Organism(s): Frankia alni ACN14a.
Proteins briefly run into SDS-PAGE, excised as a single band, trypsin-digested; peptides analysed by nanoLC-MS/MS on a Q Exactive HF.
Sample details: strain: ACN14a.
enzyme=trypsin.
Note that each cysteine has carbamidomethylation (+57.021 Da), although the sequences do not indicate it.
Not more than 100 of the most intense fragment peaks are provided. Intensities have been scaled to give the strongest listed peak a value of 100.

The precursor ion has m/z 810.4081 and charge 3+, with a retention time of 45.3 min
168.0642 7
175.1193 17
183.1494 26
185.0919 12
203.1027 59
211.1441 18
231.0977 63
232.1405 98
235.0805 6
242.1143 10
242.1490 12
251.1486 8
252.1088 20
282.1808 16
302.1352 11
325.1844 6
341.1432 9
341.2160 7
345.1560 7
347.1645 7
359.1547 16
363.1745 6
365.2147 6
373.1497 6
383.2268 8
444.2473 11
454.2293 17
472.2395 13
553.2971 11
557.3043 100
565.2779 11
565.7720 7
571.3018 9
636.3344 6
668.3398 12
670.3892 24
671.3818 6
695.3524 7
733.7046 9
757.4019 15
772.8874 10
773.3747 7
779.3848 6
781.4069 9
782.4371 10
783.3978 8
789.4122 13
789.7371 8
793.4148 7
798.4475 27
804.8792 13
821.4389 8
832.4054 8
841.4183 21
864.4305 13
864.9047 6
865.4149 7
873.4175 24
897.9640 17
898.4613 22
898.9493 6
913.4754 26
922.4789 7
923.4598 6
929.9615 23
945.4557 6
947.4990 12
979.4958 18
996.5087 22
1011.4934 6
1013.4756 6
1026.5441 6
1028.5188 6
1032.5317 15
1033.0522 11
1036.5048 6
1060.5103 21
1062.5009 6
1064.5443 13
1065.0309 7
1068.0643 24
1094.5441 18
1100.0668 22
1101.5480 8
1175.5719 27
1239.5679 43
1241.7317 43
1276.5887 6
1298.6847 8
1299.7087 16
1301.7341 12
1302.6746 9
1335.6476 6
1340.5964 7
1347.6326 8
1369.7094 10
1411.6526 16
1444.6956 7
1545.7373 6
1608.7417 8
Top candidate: TEAGLVLHTGDFKM[+15.9949]DQLPLDGR
Posterior probability: 0.99
Mods: oxidation on M14 | Elemental formula: C105H169N29O35S | Cleavages seen: 16 of 21 | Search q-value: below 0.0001 | Protein match: Ribonuclease J (rnj, Q0RDU7) | Residues: 163-184 | Protein's organism: Frankia alni | Observed mass: 2428.202 Da | Order taken from the database: T1-E2, T9-D11, F12-K13, P18-L19
Marked peaks:
557.3043 → y5
232.1405 → y2
231.0977 → b2
203.1027 → a2
798.4475 → y7
913.4754 → y8
873.4175 → y15(2+)
670.3892 → y6
1068.0643 → y20-64(2+)
929.9615 → y16(2+)
1100.0668 → y20(2+)
898.4613 → y16-64(2+) 13C
996.5087 → y9-64
841.4183 → y15-64(2+)
1060.5103 → y9
1094.5441 → b11
979.4958 → y17(2+)
175.1193 → y1
897.9640 → y16-64(2+)
454.2293 → b5-18
359.1547 → b4
472.2395 → b5
804.8792 → y14(2+)
1064.5443 → y19(2+)
947.4990 → y17-64(2+)
668.3398 → y11(2+)
242.1490 → internal QL
553.2971 → b6-18
444.2473 → a5
302.1352 → b3
1369.7094 → b13
772.8874 → y14-64(2+)
341.1432 → b4-18
571.3018 → b6
251.1486 → internal LH
341.2160 → internal AGLV
347.1645 → y3
864.9047 → y15-17(2+)
Looks chimeric with: PIATPETYAQM[+15.9949]LDR [z=2] - b2 211.1441, b3 282.1808, b4 383.2268, y8 1013.4756, y10 1239.5679, y12 1411.6526